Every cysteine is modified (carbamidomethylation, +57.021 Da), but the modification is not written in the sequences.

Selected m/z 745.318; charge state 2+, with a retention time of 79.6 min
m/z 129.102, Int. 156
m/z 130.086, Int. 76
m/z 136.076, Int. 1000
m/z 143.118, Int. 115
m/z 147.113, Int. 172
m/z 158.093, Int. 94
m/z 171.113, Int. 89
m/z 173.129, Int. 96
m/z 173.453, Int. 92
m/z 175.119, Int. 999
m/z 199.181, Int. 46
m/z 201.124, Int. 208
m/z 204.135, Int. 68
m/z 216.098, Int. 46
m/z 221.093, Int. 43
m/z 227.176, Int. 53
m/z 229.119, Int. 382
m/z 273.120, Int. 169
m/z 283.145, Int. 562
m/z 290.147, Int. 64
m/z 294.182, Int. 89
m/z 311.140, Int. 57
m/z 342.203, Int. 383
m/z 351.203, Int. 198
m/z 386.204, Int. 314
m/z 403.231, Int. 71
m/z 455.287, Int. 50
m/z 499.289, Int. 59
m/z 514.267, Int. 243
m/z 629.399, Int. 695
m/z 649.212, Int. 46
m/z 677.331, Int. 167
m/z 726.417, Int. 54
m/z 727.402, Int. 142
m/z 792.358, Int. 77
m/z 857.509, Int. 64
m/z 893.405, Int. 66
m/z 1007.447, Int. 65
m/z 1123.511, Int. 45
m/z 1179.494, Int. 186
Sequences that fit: {"FYGDNTDYYGFK": 0.99}
Elemental formula: C71H88N14O22
Backbone bonds with an ion: 9 of 11
Protein: Shikimate dehydrogenase (NADP(+)) (aroE, D5RE32)
Residues: 95-106
Precursor neutral mass: 1488.621 Da
Peak identities: {"y1": 147.113, "y2": 294.182, "y3": 351.203, "y4": 514.267, "y5": 677.331, "y6": 792.358, "y7": 893.405, "y8": 1007.447, "y10": 1179.494, "b2": 311.140, "y1-18": 129.102, "y1-17": 130.086, "a2": 283.145, "immonium Y": 136.076}

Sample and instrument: Taxonomy: Fusobacterium nucleatum subsp. nucleatum ATCC 23726. The sample: strain: ATCC 23726; material: cells; genome: NZ_CP028109.1. Digestion: trypsin. These are HCD spectra acquired on Orbitrap Fusion.